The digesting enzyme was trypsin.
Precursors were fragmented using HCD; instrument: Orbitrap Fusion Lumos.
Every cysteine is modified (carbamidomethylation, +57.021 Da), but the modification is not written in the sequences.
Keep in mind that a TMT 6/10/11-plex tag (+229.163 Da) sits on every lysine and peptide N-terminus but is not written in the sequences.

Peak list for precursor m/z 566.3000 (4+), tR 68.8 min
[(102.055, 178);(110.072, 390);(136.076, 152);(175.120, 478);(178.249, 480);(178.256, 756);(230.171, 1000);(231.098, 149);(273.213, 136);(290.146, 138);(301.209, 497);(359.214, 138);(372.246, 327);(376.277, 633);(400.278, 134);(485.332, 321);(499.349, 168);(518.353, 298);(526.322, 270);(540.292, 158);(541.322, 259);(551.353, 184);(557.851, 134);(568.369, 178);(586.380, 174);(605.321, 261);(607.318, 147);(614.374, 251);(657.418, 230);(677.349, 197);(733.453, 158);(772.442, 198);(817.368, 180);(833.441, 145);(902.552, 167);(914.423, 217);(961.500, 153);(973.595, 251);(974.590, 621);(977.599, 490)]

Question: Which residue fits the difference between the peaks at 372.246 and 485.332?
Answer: The gap equals 113.086 and corresponds to leucine or isoleucine (L/I), which has a residue mass of 113.084.

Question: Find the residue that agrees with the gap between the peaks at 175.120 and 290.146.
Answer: The step is 115.026; aspartate (D) has residue mass 115.027 and matches it.

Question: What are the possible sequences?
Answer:
- AALTADGETEIQGVHHIDR [0.99]

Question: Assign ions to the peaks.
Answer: 102.055 imm(E), 110.072 imm(H), 175.120 y1, 230.171 whole tag, 273.213 a1, 290.146 y2, 301.209 b1, 372.246 b2, 485.332 b3, 540.292 y4, 568.369 b4-H2O, 586.380 b4, 657.418 b5, 677.349 y5, 772.442 b6, 833.441 y7, 961.500 y8

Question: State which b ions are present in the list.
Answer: b1, b2, b3, b4, b5 and b6.

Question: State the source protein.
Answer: UDP-N-acetylglucosamine 1-carboxyvinyltransferase (murA, B8FZ31), residues 378 to 396.